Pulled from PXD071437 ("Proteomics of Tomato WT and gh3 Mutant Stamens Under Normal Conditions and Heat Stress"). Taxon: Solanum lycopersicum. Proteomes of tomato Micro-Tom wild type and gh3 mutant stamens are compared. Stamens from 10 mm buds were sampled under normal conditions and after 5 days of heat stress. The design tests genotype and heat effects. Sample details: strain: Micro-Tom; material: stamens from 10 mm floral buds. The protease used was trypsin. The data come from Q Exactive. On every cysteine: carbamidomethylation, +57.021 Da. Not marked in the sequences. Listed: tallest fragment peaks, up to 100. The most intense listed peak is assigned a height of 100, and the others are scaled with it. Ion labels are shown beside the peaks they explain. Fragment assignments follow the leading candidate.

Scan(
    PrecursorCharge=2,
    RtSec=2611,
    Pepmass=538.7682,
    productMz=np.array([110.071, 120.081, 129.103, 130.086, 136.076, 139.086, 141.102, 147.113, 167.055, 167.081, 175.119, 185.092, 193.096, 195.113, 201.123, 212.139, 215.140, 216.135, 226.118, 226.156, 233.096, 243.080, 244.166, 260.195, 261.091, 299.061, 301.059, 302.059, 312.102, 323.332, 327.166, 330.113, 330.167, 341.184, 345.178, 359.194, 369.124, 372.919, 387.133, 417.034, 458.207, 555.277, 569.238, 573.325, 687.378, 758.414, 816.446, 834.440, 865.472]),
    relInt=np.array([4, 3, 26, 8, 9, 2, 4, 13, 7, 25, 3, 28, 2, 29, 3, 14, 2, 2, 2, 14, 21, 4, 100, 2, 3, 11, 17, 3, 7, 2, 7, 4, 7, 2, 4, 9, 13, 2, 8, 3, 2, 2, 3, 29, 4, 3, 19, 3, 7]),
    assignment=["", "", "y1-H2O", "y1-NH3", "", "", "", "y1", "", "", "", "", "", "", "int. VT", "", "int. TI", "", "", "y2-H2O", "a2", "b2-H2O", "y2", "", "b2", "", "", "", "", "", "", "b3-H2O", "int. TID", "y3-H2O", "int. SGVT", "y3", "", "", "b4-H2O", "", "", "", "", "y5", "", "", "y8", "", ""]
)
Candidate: EMSGVTIDPK, probability 0.99
Mass error: -0.1 ppm
Bonds covered: 5 of 9
Source protein: Uncharacterized protein (A0A3Q7JDN9)
Neutral mass: 1075.522 Da
Residues whose order the peaks leave open: E1-M2, S3-V5, T6-I7